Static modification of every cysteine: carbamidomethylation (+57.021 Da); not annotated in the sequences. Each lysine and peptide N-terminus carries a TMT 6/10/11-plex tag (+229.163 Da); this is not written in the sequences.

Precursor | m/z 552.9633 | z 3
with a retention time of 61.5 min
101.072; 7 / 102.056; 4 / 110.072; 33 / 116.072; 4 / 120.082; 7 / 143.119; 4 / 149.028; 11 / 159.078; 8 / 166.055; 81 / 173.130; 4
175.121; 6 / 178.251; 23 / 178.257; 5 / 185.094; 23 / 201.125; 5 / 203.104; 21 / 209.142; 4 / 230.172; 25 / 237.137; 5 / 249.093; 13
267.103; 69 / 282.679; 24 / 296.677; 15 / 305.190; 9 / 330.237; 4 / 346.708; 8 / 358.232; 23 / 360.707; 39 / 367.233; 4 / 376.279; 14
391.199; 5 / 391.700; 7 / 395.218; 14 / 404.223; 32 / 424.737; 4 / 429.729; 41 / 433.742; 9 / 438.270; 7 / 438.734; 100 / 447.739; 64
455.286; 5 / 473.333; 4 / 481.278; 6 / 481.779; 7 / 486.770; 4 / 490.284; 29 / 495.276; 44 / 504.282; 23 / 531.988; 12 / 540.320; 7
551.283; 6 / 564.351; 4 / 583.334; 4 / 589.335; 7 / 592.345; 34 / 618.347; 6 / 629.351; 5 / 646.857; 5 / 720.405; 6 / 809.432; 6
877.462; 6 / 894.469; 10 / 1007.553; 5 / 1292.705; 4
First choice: QPHQSSIVAGGVTM[Oxidation] (99%)
Mods: oxidation on M14; Error: +10.7 ppm; Bonds covered: 10 of 13; Source protein: Hydrogen:quinone oxidoreductase (Dhaf_2742, B8FWF6); Position in protein: 195-208; Taxon: Desulfitobacterium hafniense; Peptide ends: one end was not made by the enzyme
Peak labels: imm Q = 101.072, y1-CH4SO = 102.056, imm H = 110.072, y1 = 166.055, internal SI-CO = 173.130, internal SI = 201.125, y2-CH4SO = 203.104, whole tag = 230.172, y2-H2O = 249.093, y2 = 267.103, b3^2+ = 296.677, a1 = 330.237, b1 = 358.232, b4^2+ = 360.707, b5-H2O^2+ = 395.218, b5^2+ = 404.223, b6-H2O^2+ = 438.734, b6^2+ = 447.739, b2 = 455.286, b7-H2O^2+ = 495.276, b7^2+ = 504.282, a3 = 564.351, b9^2+ = 589.335, b3 = 592.345, b4 = 720.405, b6 = 894.469, b7 = 1007.553

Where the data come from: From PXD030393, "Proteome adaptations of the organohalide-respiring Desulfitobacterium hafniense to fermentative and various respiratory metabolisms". The origin of the sample is Desulfitobacterium hafniense DCB-2. Proteolysis: trypsin. Mass spectrometer: Orbitrap Fusion Lumos. Fragmentation method: HCD.